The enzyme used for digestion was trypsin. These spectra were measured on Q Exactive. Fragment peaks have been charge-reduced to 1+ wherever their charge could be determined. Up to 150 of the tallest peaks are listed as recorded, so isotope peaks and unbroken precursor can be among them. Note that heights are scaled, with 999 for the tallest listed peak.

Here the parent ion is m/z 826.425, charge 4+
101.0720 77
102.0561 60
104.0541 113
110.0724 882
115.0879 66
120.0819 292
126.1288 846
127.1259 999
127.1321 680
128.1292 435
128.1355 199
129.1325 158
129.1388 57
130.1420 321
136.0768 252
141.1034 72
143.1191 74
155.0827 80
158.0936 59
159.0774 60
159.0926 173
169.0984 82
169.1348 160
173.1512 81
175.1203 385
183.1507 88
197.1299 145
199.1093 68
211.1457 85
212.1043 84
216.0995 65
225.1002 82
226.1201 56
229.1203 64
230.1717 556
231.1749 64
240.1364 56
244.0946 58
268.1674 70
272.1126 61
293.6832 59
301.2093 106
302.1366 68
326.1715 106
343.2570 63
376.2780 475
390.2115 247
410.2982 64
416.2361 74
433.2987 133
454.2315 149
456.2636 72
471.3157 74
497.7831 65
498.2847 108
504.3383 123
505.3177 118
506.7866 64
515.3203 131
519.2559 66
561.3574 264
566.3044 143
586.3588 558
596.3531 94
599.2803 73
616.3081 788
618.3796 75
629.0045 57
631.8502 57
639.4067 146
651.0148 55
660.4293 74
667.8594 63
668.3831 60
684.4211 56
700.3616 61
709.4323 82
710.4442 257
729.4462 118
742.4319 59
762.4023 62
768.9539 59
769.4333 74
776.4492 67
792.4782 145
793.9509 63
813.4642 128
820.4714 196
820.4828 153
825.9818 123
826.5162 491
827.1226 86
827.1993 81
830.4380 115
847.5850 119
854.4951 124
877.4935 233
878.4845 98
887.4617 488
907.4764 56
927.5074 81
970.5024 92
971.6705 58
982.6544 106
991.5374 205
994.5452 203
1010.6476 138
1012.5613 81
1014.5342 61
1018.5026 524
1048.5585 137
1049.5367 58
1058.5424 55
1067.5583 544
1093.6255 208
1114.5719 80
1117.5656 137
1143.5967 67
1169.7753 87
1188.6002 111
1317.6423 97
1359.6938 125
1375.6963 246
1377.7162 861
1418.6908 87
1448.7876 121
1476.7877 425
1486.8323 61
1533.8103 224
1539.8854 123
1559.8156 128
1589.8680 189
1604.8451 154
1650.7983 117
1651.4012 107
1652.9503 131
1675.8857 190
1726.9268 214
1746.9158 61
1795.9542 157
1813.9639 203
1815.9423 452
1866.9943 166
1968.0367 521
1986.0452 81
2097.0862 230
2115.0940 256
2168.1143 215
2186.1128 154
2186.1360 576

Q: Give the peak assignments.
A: 175.1203 [y1], 390.2115 [y4], 519.2559 [y5], 616.3081 [y6], 830.4380 [y8], 887.4617 [y9], 1018.5026 [y10], 1117.5656 [y11], 1188.6002 [y12], 1317.6423 [y13], 1418.6908 [y14], 515.3203 [b2], 586.3588 [b3], 820.4714 [b5], 877.4935 [b6], 991.5374 [b7], 1048.5585 [b8], 631.8502 [b10^2], 1377.7162 [b11], 1476.7877 [b12], 1589.8680 [b13], 1726.9268 [b14], 1813.9639 [b15], 907.4764 [b15^2], 629.0045 [b16^3], 1986.0452 [b17], 2115.0940 [b18], 2186.1128 [b19], 762.4023 [b20^3], 158.0936 [y1-NH3], 599.2803 [y6-NH3], 566.3044 [b9-H2O^2], 1359.6938 [b11-H2O], 1795.9542 [b15-H2O], 1866.9943 [b16-H2O], 1968.0367 [b17-H2O], 2097.0862 [b18-H2O], 1049.5367 [b18-NH3^2], 2168.1143 [b19-H2O], 792.4782 [a5], 1448.7876 [a12], 141.1034 [internal AP-CO], 159.0774 [internal GT], 169.0984 [internal AP], 183.1507 [internal IP-CO], 211.1457 [internal IP], 216.0995 [internal GSA], 225.1002 [internal HS], 229.1203 [internal ID], 268.1674 [internal VAP], 302.1366 [internal ATE], 102.0561 [imm(E)], 104.0541 [imm(M)], 110.0724 [imm(H)], 159.0926 [imm(W)], 230.1717 [tag ion], 126.1288 [reporter ion], 127.1259 [reporter ion], 127.1321 [reporter ion], 128.1292 [reporter ion], 128.1355 [reporter ion], 129.1325 [reporter ion], 129.1388 [reporter ion], 130.1420 [reporter ion], 231.1749 [tag ion iso1]

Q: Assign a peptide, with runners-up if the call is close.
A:
1. [+229.1629]-WVAPHGNGTIDVIHSATEAVMGTIPEGSAR	confident

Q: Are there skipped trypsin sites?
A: Zero missed sites.

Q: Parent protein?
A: Aldehyde dehydrogenase family protein (H16_A1919, Q0KAF1), residues 13 to 42.

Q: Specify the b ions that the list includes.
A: b2, b3, b5, b6, b7, b8, b10, b11, b12, b13, b14, b15, b16, b17, b18, b19 and b20.

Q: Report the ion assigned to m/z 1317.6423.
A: Ion: y13. m/z: 1317.6423. Corresponds to the last 13 residues (EAVMGTIPEGSAR), charge 1+.